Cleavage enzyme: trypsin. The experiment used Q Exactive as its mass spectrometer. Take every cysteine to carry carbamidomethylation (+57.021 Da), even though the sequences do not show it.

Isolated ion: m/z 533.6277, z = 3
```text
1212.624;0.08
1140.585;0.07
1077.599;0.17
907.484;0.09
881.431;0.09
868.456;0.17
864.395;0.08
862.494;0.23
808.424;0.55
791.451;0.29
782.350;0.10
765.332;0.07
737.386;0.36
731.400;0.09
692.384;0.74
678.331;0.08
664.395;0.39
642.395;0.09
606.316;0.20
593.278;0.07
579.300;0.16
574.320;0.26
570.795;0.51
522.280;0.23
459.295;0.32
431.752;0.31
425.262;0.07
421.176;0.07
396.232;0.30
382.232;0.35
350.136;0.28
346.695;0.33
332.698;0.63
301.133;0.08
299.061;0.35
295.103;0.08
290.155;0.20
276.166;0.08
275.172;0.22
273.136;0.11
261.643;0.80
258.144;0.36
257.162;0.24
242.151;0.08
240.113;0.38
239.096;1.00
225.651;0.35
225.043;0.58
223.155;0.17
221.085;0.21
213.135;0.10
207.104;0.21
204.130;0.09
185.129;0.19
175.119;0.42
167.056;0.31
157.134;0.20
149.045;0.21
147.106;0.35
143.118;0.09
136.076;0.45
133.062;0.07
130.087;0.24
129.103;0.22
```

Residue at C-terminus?
The residue is lysine (K).

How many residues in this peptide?
14 residues.

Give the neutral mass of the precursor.
The calculation (m/z − 1.00728) × 3 returns 1597.861 Da.

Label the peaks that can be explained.
275.172	y2 +QK
459.295	y4 +AL
574.320	y5 +D
737.386	y6 +Y
808.424	y7 +A
907.484	y8 +V
1077.599	y10 +GI
731.400	y13²⁺ +IRN[Deamidated]
204.130	b3²⁺ +HIR
522.280	b4 +N[Deamidated]
261.643	b4²⁺
579.300	b5 +G
290.155	b5²⁺
692.384	b6 +I
346.695	b6²⁺
791.451	b7 +V
396.232	b7²⁺
862.494	b8 +A
431.752	b8²⁺
1140.585	b10 +YD
570.795	b10²⁺
606.316	b11²⁺ +A
129.103	y1-H2O
130.087	y1-NH3
257.162	y2-H2O
258.144	y2-NH3
223.155	a2
664.395	a6
157.134	int. AL-CO
185.129	int. AL
242.151	int. LQ
350.136	int. AYD
421.176	int. AYDA
136.076	imm(Y)

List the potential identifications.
{"HIRN[Deamidated]GIVAYDALQK": "confident"}

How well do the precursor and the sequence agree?
The m/z should be 533.6265 in theory, so the error is +2.3 ppm.

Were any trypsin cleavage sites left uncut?
Missed sites: 1, after R3.

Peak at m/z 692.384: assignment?
You are looking at b6 at m/z 692.384, which corresponds to the first 6 residues (HIRNGI), charge 1+.